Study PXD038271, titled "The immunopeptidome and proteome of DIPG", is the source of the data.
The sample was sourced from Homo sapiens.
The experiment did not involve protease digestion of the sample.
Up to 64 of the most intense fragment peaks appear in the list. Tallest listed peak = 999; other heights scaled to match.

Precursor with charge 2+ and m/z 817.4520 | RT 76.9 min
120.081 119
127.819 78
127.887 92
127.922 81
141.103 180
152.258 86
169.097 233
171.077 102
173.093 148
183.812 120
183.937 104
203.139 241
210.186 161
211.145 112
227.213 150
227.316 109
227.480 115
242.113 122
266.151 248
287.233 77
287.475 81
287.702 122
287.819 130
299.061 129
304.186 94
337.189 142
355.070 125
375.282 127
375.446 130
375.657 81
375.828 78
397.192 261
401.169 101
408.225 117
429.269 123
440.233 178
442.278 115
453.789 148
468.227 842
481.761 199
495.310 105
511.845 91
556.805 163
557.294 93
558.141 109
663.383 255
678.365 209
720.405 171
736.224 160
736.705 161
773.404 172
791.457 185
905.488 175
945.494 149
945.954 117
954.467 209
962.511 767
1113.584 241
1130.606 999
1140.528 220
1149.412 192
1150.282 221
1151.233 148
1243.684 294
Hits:
1) APPAMPLLNGPALSTAL, probability 0.99
Precursor error: -0.9 ppm; Backbone bonds with an ion: 12 of 16; Source protein: Ribonucleoprotein PTB-binding 1 (RAVER1, Q8IY67); Position in protein: 364-380; Residues the ladder does not order: A1-P2, P6-L7, P11-A12, A16-L17
Identified fragments: 141.103 -> a2+, 169.097 -> b2+, 173.093 -> TA internal, 203.139 -> y2+, 211.145 -> PL internal, 266.151 -> b3+, 304.186 -> y3+, 337.189 -> b4+, 397.192 -> PPAM internal, 440.233 -> a5+, 468.227 -> b5+, 678.365 -> b7+, 791.457 -> b8+, 905.488 -> b9+, 945.494 -> b10-NH3+, 962.511 -> b10+, 1113.584 -> b12-NH3+, 1130.606 -> b12+, 1243.684 -> b13+